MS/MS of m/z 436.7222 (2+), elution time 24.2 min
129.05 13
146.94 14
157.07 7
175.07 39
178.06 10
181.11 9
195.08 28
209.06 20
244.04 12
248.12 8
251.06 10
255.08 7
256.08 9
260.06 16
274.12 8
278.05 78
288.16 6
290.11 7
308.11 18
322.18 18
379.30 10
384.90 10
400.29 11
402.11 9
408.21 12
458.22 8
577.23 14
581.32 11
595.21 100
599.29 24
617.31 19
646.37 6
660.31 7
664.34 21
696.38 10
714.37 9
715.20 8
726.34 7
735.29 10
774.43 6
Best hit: HAGITDMK (prob. 99%)
Molecular formula: C36H61N11O12S
Monoisotopic mass: 871.4222 Da
Precursor mass error: +8.8 ppm
Intensity explained: 49%
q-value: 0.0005
Stretches of unproven order: G3-D6
Ions assigned: 146.94: y1; 278.05: y2; 664.34: y6; 735.29: y7; 209.06: b2; 595.21: b6; 726.34: b7; 129.05: y1-H2O; 260.06: y2-H2O; 646.37: y6-H2O; 248.12: b3-H2O; 577.23: b6-H2O; 181.11: a2

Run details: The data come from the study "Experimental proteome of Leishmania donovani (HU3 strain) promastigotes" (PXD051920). Species sampled: Leishmania donovani. Conditions of this sample: strain: HU3; material: promastigote cells; time: mid-logarithmic growth phase; medium: RPMI with 10% fetal bovine serum and hemin. Protease: trypsin. The instrument in this experiment was LTQ Orbitrap Velos. Fragment masses are of low resolution, good to about 0.5 m/z.